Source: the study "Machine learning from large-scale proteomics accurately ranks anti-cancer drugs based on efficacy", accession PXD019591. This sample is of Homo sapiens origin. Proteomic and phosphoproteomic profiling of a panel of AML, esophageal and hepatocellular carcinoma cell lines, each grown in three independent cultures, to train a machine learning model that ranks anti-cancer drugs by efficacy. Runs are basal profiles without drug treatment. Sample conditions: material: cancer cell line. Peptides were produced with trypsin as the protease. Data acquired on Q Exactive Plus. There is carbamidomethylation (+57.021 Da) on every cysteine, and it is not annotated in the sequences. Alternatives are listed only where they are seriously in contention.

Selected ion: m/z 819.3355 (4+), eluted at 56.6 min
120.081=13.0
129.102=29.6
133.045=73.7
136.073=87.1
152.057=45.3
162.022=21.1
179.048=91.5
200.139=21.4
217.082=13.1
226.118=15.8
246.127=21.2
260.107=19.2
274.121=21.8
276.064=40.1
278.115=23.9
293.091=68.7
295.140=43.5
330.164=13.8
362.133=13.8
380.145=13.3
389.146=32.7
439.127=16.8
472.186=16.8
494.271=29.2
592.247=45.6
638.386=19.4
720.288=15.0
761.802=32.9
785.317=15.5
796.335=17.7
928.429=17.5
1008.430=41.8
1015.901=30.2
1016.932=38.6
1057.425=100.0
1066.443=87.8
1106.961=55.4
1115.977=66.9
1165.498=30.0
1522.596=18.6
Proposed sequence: AKS[Phospho]PQPPVEEEDEHFDDTVVCLDTYNC
P(correct): 90%
Modifications: phosphorylation on S3 | Formula: C135H201N34O55PS2 | Monoisotopic mass: 3273.3156 Da | Intensity explained: 59% | Cleavages seen: 7 of 26 | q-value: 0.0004 | Cleavage: one end was not made by the enzyme
Peak assignments: 1057.425 -> b18-H2O++, 179.048 -> y1, 136.073 -> imm Y, 293.091 -> y2, 1106.961 -> b19-H2O++, 592.247 -> b5, 276.064 -> y2-NH3, 389.146 -> internal-CLD, 1015.901 -> b17++, 1165.498 -> b20++, 494.271 -> b5-H3PO4, 278.115 -> internal-YN, 274.121 -> internal-CL, 200.139 -> b2, 246.127 -> internal-CL-CO, 260.107 -> internal-VC, 439.127 -> y3-NH3, 226.118 -> internal-PQ, 785.317 -> y6, 362.133 -> internal-DTY-H2O, 330.164 -> internal-LDT, 380.145 -> internal-DTY, 217.082 -> internal-DT, 120.081 -> imm F